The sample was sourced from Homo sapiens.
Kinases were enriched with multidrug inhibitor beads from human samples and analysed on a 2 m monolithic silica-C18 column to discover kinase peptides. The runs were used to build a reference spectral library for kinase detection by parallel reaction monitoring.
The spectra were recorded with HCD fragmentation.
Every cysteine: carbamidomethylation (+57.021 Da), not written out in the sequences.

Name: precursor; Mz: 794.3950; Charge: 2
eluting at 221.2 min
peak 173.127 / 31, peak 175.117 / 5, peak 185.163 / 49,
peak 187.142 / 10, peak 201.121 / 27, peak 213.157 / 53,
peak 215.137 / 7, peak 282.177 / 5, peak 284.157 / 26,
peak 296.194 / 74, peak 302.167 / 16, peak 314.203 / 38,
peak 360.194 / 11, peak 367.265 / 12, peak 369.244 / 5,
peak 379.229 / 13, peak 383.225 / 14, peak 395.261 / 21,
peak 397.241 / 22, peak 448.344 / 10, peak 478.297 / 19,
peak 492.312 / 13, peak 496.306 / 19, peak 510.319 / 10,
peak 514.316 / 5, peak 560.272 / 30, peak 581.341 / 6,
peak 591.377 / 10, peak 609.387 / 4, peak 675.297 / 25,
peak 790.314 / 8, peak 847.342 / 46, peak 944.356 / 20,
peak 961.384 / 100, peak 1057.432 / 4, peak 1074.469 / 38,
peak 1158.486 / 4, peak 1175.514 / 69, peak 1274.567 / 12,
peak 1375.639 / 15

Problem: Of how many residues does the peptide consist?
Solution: Number of residues: 15.

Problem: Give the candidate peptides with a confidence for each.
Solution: IVTVTINGDDAENAR
Probability: 99%

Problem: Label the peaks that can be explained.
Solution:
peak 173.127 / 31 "int. VT-CO", peak 175.117 / 5 "y1+", peak 185.163 / 49 "a2+",
peak 187.142 / 10 "int. TI-CO", peak 201.121 / 27 "int. VT", peak 213.157 / 53 "b2+",
peak 215.137 / 7 "int. TI", peak 282.177 / 5 "none", peak 284.157 / 26 "int. TVT-H2O",
peak 296.194 / 74 "b3-H2O+", peak 302.167 / 16 "int. TVT", peak 314.203 / 38 "b3+",
peak 360.194 / 11 "y3+", peak 367.265 / 12 "none", peak 369.244 / 5 "none",
peak 379.229 / 13 "none", peak 383.225 / 14 "none", peak 395.261 / 21 "b4-H2O+",
peak 397.241 / 22 "none", peak 448.344 / 10 "none", peak 478.297 / 19 "none",
peak 492.312 / 13 "none", peak 496.306 / 19 "b5-H2O+", peak 510.319 / 10 "none",
peak 514.316 / 5 "b5+", peak 560.272 / 30 "y5+", peak 581.341 / 6 "none",
peak 591.377 / 10 "none", peak 609.387 / 4 "b6-H2O+", peak 675.297 / 25 "y6+",
peak 790.314 / 8 "none", peak 847.342 / 46 "y8+", peak 944.356 / 20 "y9-NH3+",
peak 961.384 / 100 "y9+", peak 1057.432 / 4 "y10-NH3+", peak 1074.469 / 38 "y10+",
peak 1158.486 / 4 "y11-NH3+", peak 1175.514 / 69 "y11+", peak 1274.567 / 12 "none",
peak 1375.639 / 15 "y13+"